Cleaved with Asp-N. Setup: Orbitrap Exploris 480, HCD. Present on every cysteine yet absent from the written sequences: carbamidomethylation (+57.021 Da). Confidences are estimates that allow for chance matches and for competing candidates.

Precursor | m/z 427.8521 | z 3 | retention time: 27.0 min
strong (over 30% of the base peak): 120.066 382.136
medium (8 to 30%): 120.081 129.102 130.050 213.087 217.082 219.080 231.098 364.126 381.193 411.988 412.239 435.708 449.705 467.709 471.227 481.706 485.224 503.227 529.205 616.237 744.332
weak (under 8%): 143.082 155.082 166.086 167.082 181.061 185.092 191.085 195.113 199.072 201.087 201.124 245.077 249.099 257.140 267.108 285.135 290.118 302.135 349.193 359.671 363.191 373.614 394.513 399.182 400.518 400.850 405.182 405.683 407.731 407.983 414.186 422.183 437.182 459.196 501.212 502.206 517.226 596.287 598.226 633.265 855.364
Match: DEHFSKM[Oxidation]AAET
Match confidence: 99%
Mods: oxidation on M7; Formula: C53H80N14O21S; Explained intensity: 50%; Cleavages seen: 8 of 10; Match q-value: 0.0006
Marked peaks:
- 120.066: y1+
- 120.081: F immonium
- 143.082: int AA
- 191.085: int M[Oxidation]A-CO
- 201.087: int AE
- 217.082: a2+
- 219.080: int M[Oxidation]A
- 231.098: y2-H2O+
- 245.077: b2+
- 249.099: int EH-H2O
- 257.140: int HF-CO
- 267.108: int EH
- 285.135: int HF
- 290.118: int M[Oxidation]AA
- 302.135: y3-H2O+
- 364.126: b3-H2O+
- 382.136: b3+
- 437.182: b7-H2O++
- 481.706: b8++
- 501.212: a4+
- 517.226: b9++
- 529.205: b4+
- 598.226: b5-H2O+
- 616.237: b5+
- 744.332: b6+